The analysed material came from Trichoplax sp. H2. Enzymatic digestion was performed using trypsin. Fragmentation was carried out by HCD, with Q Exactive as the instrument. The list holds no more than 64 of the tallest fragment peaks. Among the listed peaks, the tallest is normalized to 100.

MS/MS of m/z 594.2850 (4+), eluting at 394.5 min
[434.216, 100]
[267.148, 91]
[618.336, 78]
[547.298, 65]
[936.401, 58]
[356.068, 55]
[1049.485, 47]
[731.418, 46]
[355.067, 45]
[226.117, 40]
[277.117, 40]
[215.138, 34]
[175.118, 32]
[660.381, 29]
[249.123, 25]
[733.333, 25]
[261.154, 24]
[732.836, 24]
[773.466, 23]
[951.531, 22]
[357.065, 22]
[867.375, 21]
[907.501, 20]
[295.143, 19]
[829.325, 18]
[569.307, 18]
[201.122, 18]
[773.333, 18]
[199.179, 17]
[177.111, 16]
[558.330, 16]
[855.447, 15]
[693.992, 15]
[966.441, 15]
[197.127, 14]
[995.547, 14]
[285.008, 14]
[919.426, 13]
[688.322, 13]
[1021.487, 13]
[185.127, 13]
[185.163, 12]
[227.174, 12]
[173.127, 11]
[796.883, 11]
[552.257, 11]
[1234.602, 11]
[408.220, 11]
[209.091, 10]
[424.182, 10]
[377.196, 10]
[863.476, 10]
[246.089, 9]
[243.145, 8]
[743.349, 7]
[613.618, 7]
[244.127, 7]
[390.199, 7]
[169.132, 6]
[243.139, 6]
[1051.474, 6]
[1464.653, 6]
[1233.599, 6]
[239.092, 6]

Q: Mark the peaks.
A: y2-H2O = 243.145; y2-NH3 = 244.127; y2 = 261.154; a2 = 267.148; b2 = 295.143; y3 = 408.220; b3 = 424.182; y9 2+ = 552.257; y17 3+ = 693.992; y12 2+ = 732.836; y12 2+ M+1 = 733.333; y13 2+ = 796.883; y7 = 867.375; b15 2+ = 919.426; y8 = 966.441; y12 = 1464.653

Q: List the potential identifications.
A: FFEIMNKPTYHVENSEFNK, 99%
Likely co-fragmented peptide: DIRDSEGYLLALGMAR, charge 3, m/z 593.97; its peaks: y1 = 175.118; y3 = 377.196; y4 = 434.216; y5 = 547.298; y6 = 618.336; y7 = 731.418; b7 = 773.333; b8 = 936.401; b9 = 1049.485; b11 = 1233.599